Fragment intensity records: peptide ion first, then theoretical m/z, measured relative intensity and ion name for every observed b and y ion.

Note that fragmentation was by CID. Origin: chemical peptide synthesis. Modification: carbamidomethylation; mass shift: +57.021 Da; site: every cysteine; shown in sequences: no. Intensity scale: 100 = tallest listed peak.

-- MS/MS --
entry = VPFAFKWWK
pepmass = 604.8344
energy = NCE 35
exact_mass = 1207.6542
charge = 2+
    m/z (Th)    Rel. Int.   annotation
     197.128            2          b2+
     324.187            1         y4++
     333.192            3          y2+
     344.197            3          b3+
     397.721            2         y5++
     415.234            3          b4+
     433.240            1         y6++
     438.742            1         b7++
     506.774           17         y7++
     519.271           11          y3+
     531.782            3         b8++
     555.300          100         y8++
     562.302            6          b5+
     647.366            4          y4+
     690.397            5          b6+
     794.435           10          y5+
     865.472           11          y6+
     876.477            3          b7+
    1012.540           15          y7+
    1062.556            8          b8+
    1109.593            2          y8+

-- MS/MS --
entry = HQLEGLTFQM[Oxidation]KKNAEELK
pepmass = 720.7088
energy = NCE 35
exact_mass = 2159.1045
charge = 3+
    m/z (Th)    Rel. Int.   annotation
     260.197            5          y2+
     266.125            7          b2+
     283.140            1         b5++
     295.163            1         y5++
     352.185            1         y6++
     379.209            2          b3+
     389.239            2          y3+
     390.206            1         b7++
     416.232            1         y7++
     480.280            2         y8++
     508.251            3          b4+
     518.282            2          y4+
     527.769            1         b9++
     553.797            2         y9++
     565.273            1          b5+
     589.319            2          y5+
     601.287            3        b10++
     617.827            1        y10++
     665.335            1        b11++
     678.357           11          b6+
     691.361            3        y11++
     703.362           14          y6+
     729.382            2        b12++
     741.885            5        y12++
     779.405            5          b7+
     786.404            2        b13++
     798.427            2        y13++
     821.922            2        b14++
     826.937           10        y14++
     831.457            7          y7+
     886.443            8        b15++
     891.459           21        y15++
     926.473            3          b8+
     948.001          100        y16++
     950.965           31        b16++
     959.552            3          y8+
    1007.507           12        b17++
    1012.030           43        y17++
    1054.532            3          b9+
    1106.587            2          y9+
    1201.567            1         b10+
    1234.646            1         y10+
    1329.662            1         b11+
    1381.714            1         y11+
    1482.762            1         y12+
    1571.800            1         b13+

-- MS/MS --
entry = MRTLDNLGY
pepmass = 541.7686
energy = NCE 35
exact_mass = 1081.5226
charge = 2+
    m/z (Th)    Rel. Int.   annotation
     182.081           35          y1+
     239.103           53          y2+
     288.149            5          b2+
     352.187            8          y3+
     366.179            1         b6++
     389.197            1          b3+
     451.232           30         b8++
     466.230            7          y4+
     502.281           12          b4+
     581.257            6          y5+
     617.308           13          b5+
     694.341            1          y6+
     731.350           15          b6+
     795.388            7          y7+
     844.435          100          b7+
     901.456           73          b8+
     951.489            1          y8+

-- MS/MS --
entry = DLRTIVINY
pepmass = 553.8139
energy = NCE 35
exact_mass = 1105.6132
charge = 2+
    m/z (Th)    Rel. Int.   annotation
     182.081           52          y1+
     229.118            7          b2+
     296.124           59          y2+
     300.179            1         b5++
     385.219            8          b3+
     406.255           17         b7++
     409.208           40          y3+
     439.758            3         y7++
     463.277           70         b8++
     486.267            2          b4+
     508.277           26          y4+
     599.351           22          b5+
     621.361            9          y5+
     698.420           70          b6+
     722.408           15          y6+
     811.504          100          b7+
     878.509            5          y7+
     925.547           69          b8+

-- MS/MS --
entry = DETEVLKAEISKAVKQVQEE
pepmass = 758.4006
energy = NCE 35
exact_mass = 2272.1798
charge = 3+
    m/z (Th)    Rel. Int.   annotation
     245.077           16          b2+
     277.103            5          y2+
     346.124            3          b3+
     405.162            5          y3+
     408.211            1         b7++
     430.230            4         y7++
     475.167            7          b4+
     504.230           10          y4+
     508.251            2         b9++
     564.793            5        b10++
     573.312            7        y10++
     574.235           13          b5+
     608.309            6        b11++
     632.289           11          y5+
     672.356           34        b12++
     687.320           26          b6+
     694.375           36        y12++
     707.875           23        b13++
     729.894          100        y13++
     760.384            3          y6+
     793.941           19        y14++
     815.415            7          b7+
     821.457           15        b15++
     850.483           32        y15++
     859.452           21          y7+
     885.486           14        b16++
     886.452           17          b8+
     900.017           18        y16++
     930.489           33          y8+
     935.020           52        b17++
     964.539           20        y17++
     999.049           56        b18++
    1015.062           68        y18++
    1015.494           39          b9+
    1058.584            8          y9+
    1063.571           62        b19++
    1079.584            6        y19++
    1128.578           10         b10+
    1145.616            5         y10+
    1215.610           10         b11+
    1258.700            2         y11+
    1343.705            4         b12+
    1387.743            2         y12+
    1414.742            1         b13+
    1458.780            1         y13+
    1513.811            2         b14+
    1586.875            1         y14+
    1769.964            1         b16+

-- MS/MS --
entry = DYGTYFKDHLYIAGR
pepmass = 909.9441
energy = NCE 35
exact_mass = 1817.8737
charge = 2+
    m/z (Th)    Rel. Int.   annotation
     279.098            1          b2+
     303.178            3          y3+
     336.119            1          b3+
     415.238            1         y7++
     416.262            5          y4+
     437.167            2          b4+
     438.200            1         b7++
     472.751            1         y8++
     536.799            2         y9++
     564.243            1         b9++
     579.325           13          y5+
     600.230            2          b5+
     610.333            5        y10++
     620.785            1        b10++
     691.864           20        y11++
     692.409           20          y6+
     702.317            1        b11++
     742.388            7        y12++
     747.298            3          b6+
     758.859            1        b12++
     770.899           20        y13++
     794.378            1        b13++
     822.888            1        b14++
     829.468           43          y7+
     852.431          100        y14++
     875.393            3          b7+
     944.495           36          y8+
     990.420           16          b8+
    1072.590           23          y9+
    1127.479            3          b9+
    1219.658           24         y10+
    1240.563            5         b10+
    1382.722            7         y11+
    1403.627            4         b11+
    1483.769            1         y12+
    1516.711            5         b12+
    1540.791            1         y13+
    1587.748            2         b13+
    1644.769            1         b14+

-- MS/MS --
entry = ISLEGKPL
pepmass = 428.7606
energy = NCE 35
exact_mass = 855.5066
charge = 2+
    m/z (Th)    Rel. Int.   annotation
     132.102            1          y1+
     201.123           42          b2+
     229.155           19          y2+
     272.160            1         y5++
     314.207            3          b3+
     328.703           49         y6++
     357.250            3          y3+
     363.213            6         b7++
     372.219            6         y7++
     414.271           47          y4+
     443.250           17          b4+
     500.271            2          b5+
     543.314           43          y5+
     628.366           13          b6+
     656.398          100          y6+
     725.419            6          b7+
     743.430           34          y7+

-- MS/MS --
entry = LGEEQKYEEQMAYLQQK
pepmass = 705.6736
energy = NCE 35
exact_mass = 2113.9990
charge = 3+
    m/z (Th)    Rel. Int.   annotation
     202.119            1         y3++
     275.171            4          y2+
     300.155            4          b3+
     340.192            1         y5++
     343.179            1         b6++
     375.711            2         y6++
     403.230           16          y3+
     424.711            1         b7++
     429.198            7          b4+
     441.231            7         y7++
     489.232            4         b8++
     505.260            7         y8++
     516.314           39          y4+
     553.754            9         b9++
     557.257           15          b5+
     569.782            2         y9++
     617.783           35        b10++
     634.303            2        y10++
     679.377           94          y5+
     683.303           57        b11++
     685.352           13          b6+
     715.835            1        y11++
     718.822           36        b12++
     750.414          100          y6+
     779.882           11        y12++
     800.353           39        b13++
     843.911            8        y13++
     848.415           13          b7+
     856.895           33        b14++
     881.455           51          y7+
     908.433           14        y14++
     920.925           21        b15++
     972.954            5        y15++
     977.457           13          b8+
     984.954           24        b16++
    1001.465           17        y16++
    1009.514            8          y8+
    1106.500           12          b9+
    1138.556            2          y9+
    1234.559            7         b10+
    1267.599            1         y10+
    1365.599            2         b11+
    1430.662            1         y11+
    1436.636            1         b12+
    1599.700            1         b13+
    1712.784            1         b14+

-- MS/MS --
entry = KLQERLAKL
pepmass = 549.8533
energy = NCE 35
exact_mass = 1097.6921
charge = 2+
    m/z (Th)    Rel. Int.   annotation
     242.186            5          b2+
     250.147            1         b4++
     260.197            5          y2+
     300.713            1         y5++
     328.198            1         b5++
     331.234            2          y3+
     365.235            1         y6++
     370.245            1          b3+
     384.740            1         b6++
     420.259            6         b7++
     429.264            4         y7++
     444.318            2          y4+
     484.306          100         b8++
     485.806           11         y8++
     499.287            2          b4+
     600.419            4          y5+
     655.389            2          b5+
     729.462            4          y6+
     768.473            2          b6+
     839.510           19          b7+
     857.520           12          y7+
     967.605            1          b8+
     970.604            9          y8+

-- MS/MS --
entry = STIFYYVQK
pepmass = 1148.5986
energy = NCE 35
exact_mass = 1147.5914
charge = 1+
    m/z (Th)    Rel. Int.   annotation
     374.240           35          y3+
     449.239            9          b4+
     537.303          100          y4+
     612.303           24          b5+
     700.366           85          y5+
     775.366           44          b6+
     847.435          100          y6+
     874.435           38          b7+
     960.519           25          y7+
    1002.493           11          b8+
    1061.567            2          y8+

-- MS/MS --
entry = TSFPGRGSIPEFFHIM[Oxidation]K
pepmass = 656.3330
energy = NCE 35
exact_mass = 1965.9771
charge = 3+
    m/z (Th)    Rel. Int.   annotation
     189.087            1          b2+
     204.120            1         y3++
     294.148            3          y2+
     336.155            2          b3+
     346.183            2         y5++
     352.180            1         b7++
     395.696            1         b8++
     407.232            4          y3+
     419.718            6         y6++
     433.208            1          b4+
     452.238            5         b9++
     484.239            1         y7++
     490.230            2          b5+
     500.764           13        b10++
     532.765           60         y8++
     544.291           15          y4+
     565.285            5        b11++
     589.307            3         y9++
     646.331            5          b6+
     661.334            1        y11++
     691.360            8          y5+
     703.352            2          b7+
     712.354            4        b13++
     739.385            2        y12++
     767.895            5        y13++
     780.883            5        b14++
     790.384            6          b8+
     816.422          100        y14++
     837.425            6        b15++
     838.428           12          y6+
     889.956           46        y15++
     903.468           55          b9+
     910.943            6        b16++
     967.471            4          y7+
    1000.521            2         b10+
    1064.523           18          y8+
    1129.564            2         b11+
    1276.632            1         b12+
    1423.700            1         b13+

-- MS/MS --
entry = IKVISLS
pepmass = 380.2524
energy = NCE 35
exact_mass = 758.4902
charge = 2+
    m/z (Th)    Rel. Int.   annotation
     219.134           10          y2+
     242.186           36          b2+
     271.189            1         b5++
     306.166           64          y3+
     323.710            1         y6++
     327.731           22         b6++
     341.255           11          b3+
     419.250            7          y4+
     454.339          100          b4+
     518.318           43          y5+
     541.371           17          b5+
     646.413           19          y6+
     654.455          100          b6+

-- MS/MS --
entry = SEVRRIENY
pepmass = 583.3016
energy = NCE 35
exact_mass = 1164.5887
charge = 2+
    m/z (Th)    Rel. Int.   annotation
     182.081            3          y1+
     217.082            3          b2+
     296.124            6          y2+
     314.680            3         b5++
     316.150            1          b3+
     347.680            1         y5++
     371.222            2         b6++
     425.167            1          y3+
     435.743           22         b7++
     472.251            2          b4+
     475.264          100         y7++
     538.251            1          y4+
     628.353            2          b5+
     694.352            3          y5+
     741.437            2          b6+
     850.453            1          y6+
     870.479            1          b7+
     949.521            1          y7+
     984.522            1          b8+